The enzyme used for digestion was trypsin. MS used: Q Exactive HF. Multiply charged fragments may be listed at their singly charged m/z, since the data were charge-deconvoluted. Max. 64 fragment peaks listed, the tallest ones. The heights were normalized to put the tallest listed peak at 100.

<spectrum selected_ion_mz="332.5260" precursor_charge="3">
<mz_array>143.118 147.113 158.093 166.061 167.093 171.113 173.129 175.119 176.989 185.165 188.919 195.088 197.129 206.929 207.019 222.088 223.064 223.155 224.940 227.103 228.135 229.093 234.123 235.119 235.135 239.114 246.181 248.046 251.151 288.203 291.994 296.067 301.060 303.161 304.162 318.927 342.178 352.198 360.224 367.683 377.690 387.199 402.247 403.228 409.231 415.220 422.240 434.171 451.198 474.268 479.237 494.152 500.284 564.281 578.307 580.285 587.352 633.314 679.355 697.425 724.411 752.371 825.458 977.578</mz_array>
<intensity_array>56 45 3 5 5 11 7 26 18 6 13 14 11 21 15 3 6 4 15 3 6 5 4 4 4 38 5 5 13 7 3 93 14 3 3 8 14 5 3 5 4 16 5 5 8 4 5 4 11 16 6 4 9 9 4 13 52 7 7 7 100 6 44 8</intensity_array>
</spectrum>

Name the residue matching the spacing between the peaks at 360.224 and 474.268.
The residue mass of asparagine (N) is 114.043, which matches the gap of 114.044.

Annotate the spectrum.
- 147.113: y1
- 246.181: y2
- 360.224: y3
- 474.268: y4
- 587.352: y5
- 724.411: y6
- 825.458: y7
- 171.113: b2
- 143.118: a2
- 342.178: internal LNN
- 352.198: internal THL
- 479.237: internal HLNN

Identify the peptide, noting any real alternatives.
AVTHLNNVK
Reliability: 99%
Alternatives: none close

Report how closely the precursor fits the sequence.
With a calculated m/z of 332.5259, the error comes to +0.2 ppm.

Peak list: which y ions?
y1, y2, y3, y4, y5, y6 and y7.

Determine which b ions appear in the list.
b2.

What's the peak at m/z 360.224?
The ion y3 accounts for m/z 360.224: the last 3 residues (NVK), charge 1+.